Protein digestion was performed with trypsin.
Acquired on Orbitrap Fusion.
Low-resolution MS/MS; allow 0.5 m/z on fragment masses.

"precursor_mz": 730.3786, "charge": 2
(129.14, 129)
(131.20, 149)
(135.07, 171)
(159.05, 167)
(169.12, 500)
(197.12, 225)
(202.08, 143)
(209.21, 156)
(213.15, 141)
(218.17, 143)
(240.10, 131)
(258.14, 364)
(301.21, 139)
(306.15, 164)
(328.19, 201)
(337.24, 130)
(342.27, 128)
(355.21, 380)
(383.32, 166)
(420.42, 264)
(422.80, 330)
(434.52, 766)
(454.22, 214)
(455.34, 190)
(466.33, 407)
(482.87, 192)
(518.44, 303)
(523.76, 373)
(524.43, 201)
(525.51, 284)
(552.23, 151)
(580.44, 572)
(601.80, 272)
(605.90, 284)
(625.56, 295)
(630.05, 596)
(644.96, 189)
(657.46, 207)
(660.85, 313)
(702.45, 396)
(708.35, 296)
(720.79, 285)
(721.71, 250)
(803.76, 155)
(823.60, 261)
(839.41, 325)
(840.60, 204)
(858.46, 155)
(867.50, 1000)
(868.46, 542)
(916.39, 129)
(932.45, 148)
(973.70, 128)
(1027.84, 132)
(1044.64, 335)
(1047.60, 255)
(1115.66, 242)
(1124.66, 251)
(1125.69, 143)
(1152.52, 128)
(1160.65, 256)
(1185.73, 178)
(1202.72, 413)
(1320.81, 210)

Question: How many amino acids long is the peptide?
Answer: Its length is 14 residues.

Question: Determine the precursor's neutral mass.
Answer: 1458.743 Da, calculated as (m/z − 1.00728) × 2.

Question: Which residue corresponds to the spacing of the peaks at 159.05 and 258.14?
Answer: Peak-to-peak difference 99.09; matches valine (V), residue mass 99.07.

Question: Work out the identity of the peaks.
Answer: y7 at 858.46, y8 +D at 973.70, y9 +A at 1044.64, y10 +A at 1115.66, y11 +S at 1202.72, y11^2 at 601.80, b2 +SA at 159.05, b3 +V at 258.14, b12 at 1185.73, b13^2 +Q at 657.46, y1-H2O at 129.14, b3-H2O at 240.10, a2 at 131.20

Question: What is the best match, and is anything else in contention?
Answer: SAVSAADNLRAEQK 0.99

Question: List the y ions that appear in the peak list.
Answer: y7, y8, y9, y10 and y11.